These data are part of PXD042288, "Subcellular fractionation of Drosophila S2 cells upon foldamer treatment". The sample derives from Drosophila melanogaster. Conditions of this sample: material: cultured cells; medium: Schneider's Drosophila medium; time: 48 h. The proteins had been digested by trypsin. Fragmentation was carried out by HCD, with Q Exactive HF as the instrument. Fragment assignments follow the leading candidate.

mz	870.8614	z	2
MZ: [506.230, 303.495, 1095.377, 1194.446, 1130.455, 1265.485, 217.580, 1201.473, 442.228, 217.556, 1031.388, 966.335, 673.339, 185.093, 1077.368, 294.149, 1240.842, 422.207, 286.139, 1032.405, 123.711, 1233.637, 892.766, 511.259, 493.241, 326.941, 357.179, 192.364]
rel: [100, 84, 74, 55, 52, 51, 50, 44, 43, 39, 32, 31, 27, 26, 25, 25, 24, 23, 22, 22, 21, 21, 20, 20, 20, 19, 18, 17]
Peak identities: y2 (294.149) | y4 (506.230) | y8 (966.335) | y9 (1095.377) | y10 (1194.446) | y11 (1265.485) | y4-CH4SO (442.228) | y9-H2O (1077.368) | y10-CH4SO (1130.455) | b4-H2O (357.179)
Candidate: ATTTTAVEDDDDPDM[Oxidation]K
Confidence: probable
Intensity explained: 47%
Bonds covered: 6 of 15
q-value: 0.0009
Species: Drosophila melanogaster
Stretches of unproven order: A1-T5, P13-D14, M15-K16